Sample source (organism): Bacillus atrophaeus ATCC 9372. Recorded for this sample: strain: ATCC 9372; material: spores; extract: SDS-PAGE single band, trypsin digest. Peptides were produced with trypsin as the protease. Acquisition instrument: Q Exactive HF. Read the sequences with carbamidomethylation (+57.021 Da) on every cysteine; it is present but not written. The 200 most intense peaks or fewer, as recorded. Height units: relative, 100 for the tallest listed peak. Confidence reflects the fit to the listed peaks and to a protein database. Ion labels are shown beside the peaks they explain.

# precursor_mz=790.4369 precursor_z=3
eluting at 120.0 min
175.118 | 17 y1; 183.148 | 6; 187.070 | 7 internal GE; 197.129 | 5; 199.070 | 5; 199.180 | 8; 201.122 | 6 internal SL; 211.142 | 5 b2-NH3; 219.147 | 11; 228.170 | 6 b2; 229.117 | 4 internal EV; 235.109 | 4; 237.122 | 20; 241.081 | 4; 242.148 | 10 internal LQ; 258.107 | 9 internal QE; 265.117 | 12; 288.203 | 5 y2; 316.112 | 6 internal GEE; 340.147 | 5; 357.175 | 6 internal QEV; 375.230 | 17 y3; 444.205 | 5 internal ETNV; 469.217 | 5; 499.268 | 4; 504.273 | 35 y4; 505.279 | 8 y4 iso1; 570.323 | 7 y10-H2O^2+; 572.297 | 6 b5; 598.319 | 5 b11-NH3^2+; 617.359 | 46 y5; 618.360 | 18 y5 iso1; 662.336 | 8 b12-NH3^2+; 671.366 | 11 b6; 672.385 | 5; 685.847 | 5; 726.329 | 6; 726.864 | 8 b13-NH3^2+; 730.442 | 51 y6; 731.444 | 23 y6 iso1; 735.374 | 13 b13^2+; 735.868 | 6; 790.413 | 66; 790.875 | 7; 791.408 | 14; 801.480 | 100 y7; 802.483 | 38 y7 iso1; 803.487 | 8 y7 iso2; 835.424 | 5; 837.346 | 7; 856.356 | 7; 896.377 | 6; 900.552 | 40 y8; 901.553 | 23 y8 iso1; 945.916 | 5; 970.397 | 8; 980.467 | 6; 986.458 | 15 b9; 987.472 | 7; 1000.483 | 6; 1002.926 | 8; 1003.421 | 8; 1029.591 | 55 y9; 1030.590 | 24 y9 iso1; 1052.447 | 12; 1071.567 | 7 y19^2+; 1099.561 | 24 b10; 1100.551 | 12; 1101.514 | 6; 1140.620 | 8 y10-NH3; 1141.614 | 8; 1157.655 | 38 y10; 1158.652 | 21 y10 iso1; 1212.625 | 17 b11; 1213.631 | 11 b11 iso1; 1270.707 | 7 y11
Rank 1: VKETNVGEELLQEVAILESLR
Est. probability: 0.99
Close rivals: -
Chemical formula: C103H177N27O36; Calculated mass: 2368.2850 Da; Intensity explained: 71%; Protein: Fructose-1,6-bisphosphatase class 3 (fbp, A0ABN3ZEW6); Organism: Bacillus atrophaeus; Neutral mass: 2368.289 Da; Order taken from the database: V1-K2, E3-N5, G7-E9